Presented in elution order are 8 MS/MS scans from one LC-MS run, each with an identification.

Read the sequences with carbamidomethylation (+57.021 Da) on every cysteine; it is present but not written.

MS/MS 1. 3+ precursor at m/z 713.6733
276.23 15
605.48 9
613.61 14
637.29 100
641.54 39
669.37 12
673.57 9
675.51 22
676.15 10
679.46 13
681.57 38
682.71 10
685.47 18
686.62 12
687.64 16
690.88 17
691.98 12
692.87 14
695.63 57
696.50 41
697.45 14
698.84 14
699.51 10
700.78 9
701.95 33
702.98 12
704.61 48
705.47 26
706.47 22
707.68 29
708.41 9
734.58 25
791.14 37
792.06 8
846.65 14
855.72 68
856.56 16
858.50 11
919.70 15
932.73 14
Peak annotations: y2 (276.23), y5 (605.48), y17(3+) (613.61), y18(3+) (637.29), y12(2+) (641.54), y19(3+) (675.51), y13(2+) (698.84), prec-H2O(3+) (707.68), y14(2+) (734.58), y15(2+) (791.14), y16(2+) (855.72), b8 (858.50), y17(2+) (919.70), b18(2+) (932.73)
Putative peptide: DDAKEIADTSSGDKTSLETR 0.90
Protein: Annexin (ANXA6, F6W787) | Species: Equus caballus

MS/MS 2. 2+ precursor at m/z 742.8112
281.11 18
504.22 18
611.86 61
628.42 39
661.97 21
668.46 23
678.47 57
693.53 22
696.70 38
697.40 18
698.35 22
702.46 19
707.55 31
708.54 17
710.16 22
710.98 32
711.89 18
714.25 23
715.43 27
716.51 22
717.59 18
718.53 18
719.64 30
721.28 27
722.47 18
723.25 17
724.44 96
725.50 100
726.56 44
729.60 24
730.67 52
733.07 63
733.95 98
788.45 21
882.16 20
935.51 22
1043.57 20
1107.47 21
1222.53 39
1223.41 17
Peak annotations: y10(2+) (611.86), y5 (628.42), b6 (697.40), prec-H2O(2+) (733.95), y6 (788.45), y7 (935.51), y9 (1107.47), y10 (1222.53), y10+i (1223.41)
Putative peptide: YVDGDM[Oxidation]CPDQIR 0.90
Protein: Cation-independent mannose-6-phosphate receptor (IGF2R, F6VWA8) | Species: Equus caballus

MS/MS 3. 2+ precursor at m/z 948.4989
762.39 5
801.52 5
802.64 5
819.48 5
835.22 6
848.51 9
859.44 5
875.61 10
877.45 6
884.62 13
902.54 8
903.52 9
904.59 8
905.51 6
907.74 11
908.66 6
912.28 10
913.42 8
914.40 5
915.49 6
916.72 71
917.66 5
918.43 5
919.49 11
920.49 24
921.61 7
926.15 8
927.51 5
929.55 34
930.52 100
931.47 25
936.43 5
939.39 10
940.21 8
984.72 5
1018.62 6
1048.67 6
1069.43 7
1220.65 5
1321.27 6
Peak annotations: b8 (848.51), b16(2+) or y16-H2O(2+) (875.61), y16(2+) (884.62), b9-NH3 (902.54), b9 (919.49), prec-H2O(2+) (939.39), b10 (1018.62), y9 (1048.67), y11 (1220.65)
Putative peptide: KVLTSFGDAVKNM[Oxidation]DNLK 0.90

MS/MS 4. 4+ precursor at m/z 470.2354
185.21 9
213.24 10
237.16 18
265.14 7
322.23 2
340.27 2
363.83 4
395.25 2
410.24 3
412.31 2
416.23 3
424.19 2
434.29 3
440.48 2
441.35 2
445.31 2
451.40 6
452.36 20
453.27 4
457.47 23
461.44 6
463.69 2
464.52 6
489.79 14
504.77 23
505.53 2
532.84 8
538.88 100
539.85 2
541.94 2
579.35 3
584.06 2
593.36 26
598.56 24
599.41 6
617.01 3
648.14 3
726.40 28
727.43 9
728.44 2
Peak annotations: y7(2+) (461.44), b12(2+) (598.56), b13(2+) (648.14)
Putative peptide: GDAVAKASKETHVMDYR 0.90
Protein: Proteasome activator complex subunit 2 (PSME2, A0A5F5PV20) | Species: Equus caballus

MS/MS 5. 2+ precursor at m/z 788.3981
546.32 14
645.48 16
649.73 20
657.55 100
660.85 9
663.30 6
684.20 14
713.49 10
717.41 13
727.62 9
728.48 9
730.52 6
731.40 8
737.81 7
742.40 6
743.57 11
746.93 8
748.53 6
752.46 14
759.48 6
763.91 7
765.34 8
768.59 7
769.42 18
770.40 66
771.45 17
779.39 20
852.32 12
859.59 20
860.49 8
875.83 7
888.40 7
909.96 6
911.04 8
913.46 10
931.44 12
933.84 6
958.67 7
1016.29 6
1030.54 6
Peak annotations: y4 (546.32), y5 (645.48), y11(2+) (657.55), b6 (717.41), prec-H2O(2+) (779.39), y7 (859.59), y7+i (860.49), b8-H2O (913.46), b8 (931.44), y8 (958.67), b9 (1030.54)
Putative peptide: DFPEEVTIVEELR 0.99

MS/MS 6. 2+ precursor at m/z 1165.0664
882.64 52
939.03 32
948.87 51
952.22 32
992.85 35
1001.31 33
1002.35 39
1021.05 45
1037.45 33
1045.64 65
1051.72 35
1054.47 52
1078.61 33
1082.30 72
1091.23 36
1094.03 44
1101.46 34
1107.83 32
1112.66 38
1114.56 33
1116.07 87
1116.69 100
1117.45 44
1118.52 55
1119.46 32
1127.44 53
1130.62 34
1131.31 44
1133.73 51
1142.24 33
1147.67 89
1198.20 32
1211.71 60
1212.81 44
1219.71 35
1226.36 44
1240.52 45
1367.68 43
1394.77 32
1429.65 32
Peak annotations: b11 (1118.52), b11+i (1119.46), y10 (1211.71), y10+i (1212.81), y12 (1367.68)
Putative peptide: EVVTASM[Oxidation]VEGVESLSFDWISK 0.90
Protein: Low-density lipoprotein receptor-related protein 2 (LRP2, F6ZGI6) | Species: Equus caballus

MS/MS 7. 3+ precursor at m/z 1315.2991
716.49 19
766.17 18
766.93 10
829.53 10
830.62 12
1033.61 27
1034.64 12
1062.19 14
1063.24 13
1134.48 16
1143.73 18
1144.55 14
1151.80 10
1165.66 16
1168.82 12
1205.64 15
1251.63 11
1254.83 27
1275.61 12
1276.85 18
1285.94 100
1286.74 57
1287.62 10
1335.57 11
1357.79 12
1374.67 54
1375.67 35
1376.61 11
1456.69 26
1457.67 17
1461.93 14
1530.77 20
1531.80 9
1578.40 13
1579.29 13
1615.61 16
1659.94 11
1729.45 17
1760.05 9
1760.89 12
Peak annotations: y6 (716.49), y14(2+) (766.17), y7 (829.53), y15(2+) (830.62), y9 (1033.61), y9+i (1034.64), y19(2+) (1062.19), y21(2+) (1168.82), y11 (1205.64), b11 (1275.61), y23-H2O(2+) (1276.85), y23(2+) (1285.94), y24(2+) (1335.57), b12 (1374.67), b12+i (1375.67), y14 (1530.77), y14+i (1531.80), y15 (1659.94)
Putative peptide: ESPLSLYNEELVSM[Oxidation]NVQGDYEPLDATGFININSLR 0.90
Protein: Argininosuccinate synthase (ASS1, A0A3Q2HRU5) | Species: Equus caballus

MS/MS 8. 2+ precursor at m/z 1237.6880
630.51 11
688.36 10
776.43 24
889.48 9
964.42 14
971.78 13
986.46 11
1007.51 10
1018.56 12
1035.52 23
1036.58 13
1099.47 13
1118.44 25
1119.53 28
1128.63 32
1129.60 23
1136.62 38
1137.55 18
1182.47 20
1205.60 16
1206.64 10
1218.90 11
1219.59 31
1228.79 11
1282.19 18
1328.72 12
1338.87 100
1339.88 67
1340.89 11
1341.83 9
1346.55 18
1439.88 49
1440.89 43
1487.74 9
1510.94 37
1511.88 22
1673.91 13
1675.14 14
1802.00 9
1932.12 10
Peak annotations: y7 (776.43), y8 (889.48), b8 (964.42), a9 (1007.51), b9-NH3 (1018.56), b9 (1035.52), b9+i (1036.58), b10-H2O (1118.44), b10-NH3 (1119.53), y11 (1128.63), y11+i (1129.60), b10 (1136.62), b10+i (1137.55), a11 (1205.60), prec-H2O(2+) (1228.79), b12-H2O (1328.72), y13 (1338.87), y13+i (1339.88), b12 (1346.55), y14 (1439.88), y14+i (1440.89), y15 (1510.94), y15+i (1511.88), y16 (1673.91), y17 (1802.00)
Putative peptide: LM[Oxidation]GLIEQYATPLPAAIFLGLAQK 0.90

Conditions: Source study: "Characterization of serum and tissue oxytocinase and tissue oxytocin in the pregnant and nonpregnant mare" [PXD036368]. The sample material stems from Equus caballus. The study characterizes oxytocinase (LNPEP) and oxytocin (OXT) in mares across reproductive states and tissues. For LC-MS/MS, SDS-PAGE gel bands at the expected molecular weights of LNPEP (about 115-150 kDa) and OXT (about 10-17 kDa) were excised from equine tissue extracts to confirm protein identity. Tissue homogenized in RIPA buffer, SDS-PAGE, gel bands excised, in-gel trypsin digestion; nanoLC on PepMap C18 with a 60 min gradient, Orbitrap Fusion positive mode, DDA with CID ion-trap MS/MS. Digestion protease: trypsin. These spectra were measured on Orbitrap Fusion. Expect fragment mass errors of up to 0.5 m/z.